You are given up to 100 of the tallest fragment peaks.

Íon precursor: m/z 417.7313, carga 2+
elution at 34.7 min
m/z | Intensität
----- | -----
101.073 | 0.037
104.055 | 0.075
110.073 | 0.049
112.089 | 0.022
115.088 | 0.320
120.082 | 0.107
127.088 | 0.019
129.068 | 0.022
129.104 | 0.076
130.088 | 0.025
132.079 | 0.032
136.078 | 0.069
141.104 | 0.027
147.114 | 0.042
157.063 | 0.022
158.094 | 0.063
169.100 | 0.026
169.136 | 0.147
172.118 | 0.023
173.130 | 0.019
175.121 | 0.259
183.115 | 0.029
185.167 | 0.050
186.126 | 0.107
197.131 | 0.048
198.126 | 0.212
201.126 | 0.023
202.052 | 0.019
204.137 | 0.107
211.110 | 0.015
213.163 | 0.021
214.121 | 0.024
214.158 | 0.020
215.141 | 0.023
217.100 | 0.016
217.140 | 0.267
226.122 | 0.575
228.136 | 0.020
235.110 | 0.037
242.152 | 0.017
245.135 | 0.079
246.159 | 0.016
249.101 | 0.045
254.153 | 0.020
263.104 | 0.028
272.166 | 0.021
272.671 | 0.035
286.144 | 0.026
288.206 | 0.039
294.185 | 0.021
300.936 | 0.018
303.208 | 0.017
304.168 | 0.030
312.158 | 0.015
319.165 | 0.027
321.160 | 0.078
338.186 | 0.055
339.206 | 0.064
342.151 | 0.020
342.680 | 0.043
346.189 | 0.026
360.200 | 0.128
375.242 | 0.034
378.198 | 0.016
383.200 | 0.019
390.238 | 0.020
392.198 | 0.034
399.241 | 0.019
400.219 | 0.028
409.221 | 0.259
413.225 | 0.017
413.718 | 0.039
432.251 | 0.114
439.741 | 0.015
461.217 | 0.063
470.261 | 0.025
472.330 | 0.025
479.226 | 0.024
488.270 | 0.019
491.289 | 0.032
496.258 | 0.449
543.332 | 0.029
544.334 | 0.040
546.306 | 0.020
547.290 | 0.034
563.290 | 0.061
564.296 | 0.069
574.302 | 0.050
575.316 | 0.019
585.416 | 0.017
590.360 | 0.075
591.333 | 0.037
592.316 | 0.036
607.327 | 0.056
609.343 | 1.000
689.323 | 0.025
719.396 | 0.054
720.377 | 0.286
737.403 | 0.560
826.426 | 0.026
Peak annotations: 101.073 (imm Q); 112.089 (imm R-NH3); 136.078 (imm Y); 158.094 (y1-NH3); 173.130 (internal-LS-CO); 175.121 (y1); 183.115 (internal-LS-H2O); 198.126 (a2); 201.126 (internal-LS); 214.158 (internal-QL-CO); 226.122 (b2); 235.110 (internal-AY); 242.152 (internal-QL); 254.153 (internal-LSA-H2O); 272.166 (internal-LSA); 321.160 (y2-NH3); 338.186 (y2); 339.206 (b3); 360.200 (y6-H2O++); 392.198 (y3-NH3); 409.221 (y3); 479.226 (y4-NH3); 496.258 (y4); 591.333 (y5-H2O); 592.316 (y5-NH3); 609.343 (y5); 719.396 (y6-H2O); 720.377 (y6-NH3); 737.403 (y6)
Best match: PQLSAYR
Confidence: 99%
Mods: none
Calculated mass: 833.4396 Da
Precursor mass error: +10.2 ppm
Share of listed intensity explained: 58%
Bonds covered: 6 of 6
Source protein: Small ribosomal subunit protein bS20 (rpsT, A0AB35G214)
Protein positions: 23-29
Species: Leuconostoc gelidum
Measured neutral mass: 833.448 Da

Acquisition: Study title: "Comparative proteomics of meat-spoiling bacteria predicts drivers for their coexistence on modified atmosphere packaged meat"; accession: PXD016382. The peptides come from proteins digested with trypsin. Acquisition details: instrument Q Exactive HF-X, fragmentation HCD.